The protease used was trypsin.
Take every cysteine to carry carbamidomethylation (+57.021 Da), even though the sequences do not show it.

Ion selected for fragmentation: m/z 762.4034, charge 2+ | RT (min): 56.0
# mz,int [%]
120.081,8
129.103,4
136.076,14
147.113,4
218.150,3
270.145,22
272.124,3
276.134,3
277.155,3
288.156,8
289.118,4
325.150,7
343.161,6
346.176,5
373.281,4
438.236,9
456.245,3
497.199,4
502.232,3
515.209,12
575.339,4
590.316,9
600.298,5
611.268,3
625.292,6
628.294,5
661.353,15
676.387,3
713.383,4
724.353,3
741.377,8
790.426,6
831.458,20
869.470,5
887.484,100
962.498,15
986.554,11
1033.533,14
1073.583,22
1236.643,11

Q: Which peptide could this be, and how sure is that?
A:
1. SSLYSVPNTSDLLK (confidence 0.99)

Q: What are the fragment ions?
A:
147.113  y(1) +K
373.281  y(3) +LL
575.339  y(5) +SD
676.387  y(6) +T
790.426  y(7) +N
887.484  y(8) +P
986.554  y(9) +V
1073.583  y(10) +S
1236.643  y(11) +Y
288.156  b(3) +SSL
129.103  y(1)-H2O
869.470  y(8)-H2O
270.145  b(3)-H2O
277.155  LY internal
515.209  PNTSD internal
628.294  PNTSDL internal
136.076  Imm-Y

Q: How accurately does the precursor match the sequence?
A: With a calculated m/z of 762.4012, the error comes to +2.9 ppm.

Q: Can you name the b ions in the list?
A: b3.

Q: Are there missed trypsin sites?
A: None present.